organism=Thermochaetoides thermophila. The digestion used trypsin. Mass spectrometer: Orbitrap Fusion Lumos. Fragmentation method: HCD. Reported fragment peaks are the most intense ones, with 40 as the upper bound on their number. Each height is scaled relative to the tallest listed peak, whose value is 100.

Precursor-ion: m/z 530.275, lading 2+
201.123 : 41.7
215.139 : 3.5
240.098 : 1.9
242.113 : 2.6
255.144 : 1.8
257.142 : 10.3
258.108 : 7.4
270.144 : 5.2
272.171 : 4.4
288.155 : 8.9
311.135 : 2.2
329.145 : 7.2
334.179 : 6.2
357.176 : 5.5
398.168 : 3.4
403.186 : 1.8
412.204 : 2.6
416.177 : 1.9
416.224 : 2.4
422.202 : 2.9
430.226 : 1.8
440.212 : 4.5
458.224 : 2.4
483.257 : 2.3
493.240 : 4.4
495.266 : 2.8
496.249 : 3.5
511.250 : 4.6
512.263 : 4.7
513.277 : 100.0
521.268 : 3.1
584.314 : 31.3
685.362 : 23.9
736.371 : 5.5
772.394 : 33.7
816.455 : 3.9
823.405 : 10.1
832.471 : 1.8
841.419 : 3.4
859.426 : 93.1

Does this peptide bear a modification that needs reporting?
Modifications to report: none.

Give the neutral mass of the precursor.
Result 1058.535 Da; calc: (m/z − 1.00728) × 2.

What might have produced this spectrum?
SLSSTAPGSPR (prob. 99%)

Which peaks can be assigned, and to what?
b2: 201.12
internal-PGS: 242.11
y2-NH3: 255.14
y5^2+: 257.14
b3-H2O: 270.14
y2: 272.17
b3: 288.16
y7-H2O^2+: 334.18
b4-H2O: 357.18
y4: 416.22
b5-H2O: 458.22
y5-H2O: 495.27
y5-NH3: 496.25
y5: 513.28
precursor-H2O^2+: 521.27
y6: 584.31
y7: 685.36
y8: 772.39
y9-H2O: 841.42
y9: 859.43

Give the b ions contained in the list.
b2 and b3.

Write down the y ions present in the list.
y2, y4, y5, y6, y7, y8 and y9.